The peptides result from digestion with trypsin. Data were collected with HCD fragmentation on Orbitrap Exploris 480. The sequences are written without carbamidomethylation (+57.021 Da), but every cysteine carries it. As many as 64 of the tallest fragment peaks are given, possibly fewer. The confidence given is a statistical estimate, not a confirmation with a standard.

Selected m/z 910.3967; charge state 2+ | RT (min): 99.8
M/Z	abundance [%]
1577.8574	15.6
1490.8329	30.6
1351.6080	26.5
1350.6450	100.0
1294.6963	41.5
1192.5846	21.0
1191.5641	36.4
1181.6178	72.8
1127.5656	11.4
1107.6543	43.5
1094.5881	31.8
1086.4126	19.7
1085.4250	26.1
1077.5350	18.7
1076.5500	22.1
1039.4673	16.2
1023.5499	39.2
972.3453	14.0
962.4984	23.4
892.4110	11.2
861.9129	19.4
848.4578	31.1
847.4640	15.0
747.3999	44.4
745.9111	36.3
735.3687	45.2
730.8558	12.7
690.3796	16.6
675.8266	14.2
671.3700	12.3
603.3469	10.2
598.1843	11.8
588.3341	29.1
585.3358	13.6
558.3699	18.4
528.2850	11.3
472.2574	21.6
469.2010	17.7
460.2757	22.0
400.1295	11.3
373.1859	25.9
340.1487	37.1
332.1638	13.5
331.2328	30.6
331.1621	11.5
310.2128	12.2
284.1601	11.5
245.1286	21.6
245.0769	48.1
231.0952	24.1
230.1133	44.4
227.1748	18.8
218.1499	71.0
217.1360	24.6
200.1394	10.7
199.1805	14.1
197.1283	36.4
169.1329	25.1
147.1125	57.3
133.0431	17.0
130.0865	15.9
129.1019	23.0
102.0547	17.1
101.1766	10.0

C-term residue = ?
Lysine (K)

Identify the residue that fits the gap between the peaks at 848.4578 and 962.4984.
The two peaks differ by 114.0406; this matches asparagine (N), residue mass 114.0429.

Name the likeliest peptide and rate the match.
(-17.03)-QIDECDNNLM(+15.99)QELAK, confident

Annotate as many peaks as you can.
ion	m/z
immonium E	102.0547
y1-H2O	129.1019
y1-NH3	130.0865
immonium C(cam)	133.0431
y1	147.1125
a2	197.1283
y2-H2O	200.1394
y2	218.1499
y3	331.2328
b3	340.1487
y4	460.2757
b4	469.2010
y5	588.3341
y6-CH4SO	671.3700
y6	735.3687
y7	848.4578
y8	962.4984
b8	972.3453
y9	1076.5500
b9	1085.4250
y10-CH4SO	1127.5656
y10	1191.5641
y11	1351.6080

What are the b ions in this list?
b3, b4, b8 and b9.

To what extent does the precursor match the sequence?
Error +1.3 ppm vs. calculated m/z 910.3955.

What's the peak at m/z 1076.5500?
The ion y9 accounts for m/z 1076.5500: the last 9 residues (NNLMQELAK), charge 1+.